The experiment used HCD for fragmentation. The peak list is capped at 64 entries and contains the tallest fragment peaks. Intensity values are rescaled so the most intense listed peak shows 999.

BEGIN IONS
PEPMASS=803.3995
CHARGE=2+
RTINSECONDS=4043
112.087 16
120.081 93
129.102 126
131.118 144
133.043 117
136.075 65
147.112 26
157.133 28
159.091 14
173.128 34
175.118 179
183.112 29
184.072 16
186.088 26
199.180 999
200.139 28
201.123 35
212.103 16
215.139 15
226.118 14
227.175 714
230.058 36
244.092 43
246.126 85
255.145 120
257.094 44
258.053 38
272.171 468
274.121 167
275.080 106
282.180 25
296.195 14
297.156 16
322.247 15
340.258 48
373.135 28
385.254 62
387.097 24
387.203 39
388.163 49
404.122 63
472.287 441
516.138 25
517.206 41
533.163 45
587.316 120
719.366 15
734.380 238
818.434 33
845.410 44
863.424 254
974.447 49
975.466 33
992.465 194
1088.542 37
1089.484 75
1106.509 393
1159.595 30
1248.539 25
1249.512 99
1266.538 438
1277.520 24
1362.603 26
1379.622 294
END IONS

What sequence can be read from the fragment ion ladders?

At charge 2+, a precursor m/z of 803.3995 gives a neutral mass of 1604.784 Da.

y-ion series, C-terminus onward, starting at 19.018 (water plus a proton):
y1 175.118: +156.100 = R
y2 272.171: +97.053 = P
y3 385.254: +113.083 = L/I
y4 472.287: +87.033 = S
y5 587.316: +115.029 = D
y6 734.380: +147.064 = F
y7 863.424: +129.044 = E
y8 992.465: +129.041 = E
y9 1106.509: +114.044 = N
y10 1266.538: +160.029 = C(+57.02)
y11 1379.622: +113.084 = L/I
Interval from the last y ion to the full peptide (MH+): 226.17 = a gap consistent with L/I + L/I

b fragments, read from the N-terminus, starting with one proton (1.007):
b2 227.175: +226.168 = a gap consistent with L/I + L/I
b3 340.258: +113.083 = L/I

So far the sequence reads [226.168]LC[Carbamidomethyl]NEEFDSLPR, with masses in place of the unread parts. Mass does not tell L from I, so L stands for either.

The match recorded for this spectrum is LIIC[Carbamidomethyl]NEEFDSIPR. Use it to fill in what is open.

Gap 226.168 -> LI (226.168)
The peptide's calculated mass is 1604.787 Da.

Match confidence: 99%
Peak assignments: y1 +R at 175.12 | y2 +P at 272.17 | y3 +I at 385.25 | y4 +S at 472.29 | y5 +D at 587.32 | y6 +F at 734.38 | y7 +E at 863.42 | y8 +E at 992.47 | y9 +N at 1106.51 | y10 +C[Carbamidomethyl] at 1266.54 | y11 +I at 1379.62 | b2 +LI at 227.18 | b3 +I at 340.26 | y2-NH3 at 255.15 | y7-H2O at 845.41 | y8-H2O at 974.45 | y9-NH3 at 1089.48 | y10-NH3 at 1249.51 | y11-NH3 at 1362.60 | b3-H2O at 322.25 | a2 at 199.18 | internal-SI-CO at 173.13 | internal-SI-H2O at 183.11 | internal-SI at 201.12 | internal-NE at 244.09 | internal-IC[Carbamidomethyl]-CO at 246.13 | internal-IC[Carbamidomethyl] at 274.12 | internal-C[Carbamidomethyl]N at 275.08 | internal-NEE at 373.14 | internal-IIC[Carbamidomethyl] at 387.20 | internal-IC[Carbamidomethyl]N at 388.16 | internal-C[Carbamidomethyl]NE at 404.12 | internal-IC[Carbamidomethyl]NE at 517.21 | internal-C[Carbamidomethyl]NEE at 533.16 | imm. R-NH3 at 112.09 | imm. F at 120.08 | imm. C(cam) at 133.04